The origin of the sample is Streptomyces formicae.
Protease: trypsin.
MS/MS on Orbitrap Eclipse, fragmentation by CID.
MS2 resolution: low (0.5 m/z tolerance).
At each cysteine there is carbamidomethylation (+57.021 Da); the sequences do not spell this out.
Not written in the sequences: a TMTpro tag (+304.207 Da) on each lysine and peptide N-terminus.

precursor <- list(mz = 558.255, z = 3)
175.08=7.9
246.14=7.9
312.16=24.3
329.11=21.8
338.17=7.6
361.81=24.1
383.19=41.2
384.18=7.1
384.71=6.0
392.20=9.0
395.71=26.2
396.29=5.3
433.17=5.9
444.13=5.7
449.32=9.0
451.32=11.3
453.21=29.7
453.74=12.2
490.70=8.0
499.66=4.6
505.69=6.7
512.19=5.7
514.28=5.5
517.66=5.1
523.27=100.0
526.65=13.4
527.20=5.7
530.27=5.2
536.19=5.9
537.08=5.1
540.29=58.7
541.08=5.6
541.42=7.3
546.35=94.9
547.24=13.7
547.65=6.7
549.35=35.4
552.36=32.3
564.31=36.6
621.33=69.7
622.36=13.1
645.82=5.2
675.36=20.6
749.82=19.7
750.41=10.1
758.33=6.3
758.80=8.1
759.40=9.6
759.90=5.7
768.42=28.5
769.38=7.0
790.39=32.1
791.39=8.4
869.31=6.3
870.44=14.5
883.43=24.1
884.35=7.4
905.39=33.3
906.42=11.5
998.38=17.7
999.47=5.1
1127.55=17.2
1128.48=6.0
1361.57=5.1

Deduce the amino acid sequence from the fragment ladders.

The neutral mass calculated from the precursor m/z 558.255 and charge 3+ is 1671.743 Da.

y-ion series, C-terminus onward, starting at 19.018 (water plus a proton):
y1 175.08: +156.06 = R
y2 312.16: +137.08 = H
y3 383.19: +71.03 = A
y4 546.35: +163.16 = Y
y5 675.36: +129.01 = E
y6 790.39: +115.03 = D
y7 905.39: +115.00 = D
MH+ exceeds the last y ion by 767.36, corresponding to an unresolved gap

b series, read from the N-terminus, starting from a proton (1.007):
b1 392.20: +391.19 = S with the terminal +304.21
b2 449.32: +57.12 = G
b4 621.33: +172.01 = maybe A + T, or D + G; order not shown
b5 768.42: +147.09 = F
b6 883.43: +115.01 = D
b7 998.38: +114.95 = D
b8 1127.55: +129.17 = E
b10 1361.57: +234.02 = maybe A + Y, or F + S, or H + P, or M(+15.99) + S; order not shown
From: last b ion; to: whole peptide (MH+ - H2O); difference: 293.17 = maybe H + R; order not shown

These singly charged ions give only part of the sequence: SG<gap 172.01>FDDEYAHR.

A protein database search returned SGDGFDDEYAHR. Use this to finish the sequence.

172.01 = DG (calculated 172.048)
Total: 1671.745 Da calculated, 1671.743 Da from the precursor.

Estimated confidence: almost certain, 99%
Explained peaks:
y1	175.08
y2	312.16
y5(2+)	338.17
y3	383.19
y3 13C	384.18
b5(2+)	384.71
b1	392.20
y6(2+)	395.71
b2	449.32
y7(2+)	453.21
b7-H2O(2+)	490.70
b7(2+)	499.66
y8(2+)	526.65
y4	546.35
y4 13C	547.24
prec-H2O(3+)	552.36
b3 or b8(2+)	564.31
b4	621.33
b4 13C	622.36
b9(2+)	645.82
y5	675.36
b11(2+)	749.82
b5	768.42
b5 13C	769.38
y6	790.39
y6 13C	791.39
b6	883.43
b6 13C	884.35
y7	905.39
y7 13C	906.42
b7	998.38
b7 13C	999.47
b8	1127.55
b8 13C	1128.48
b10	1361.57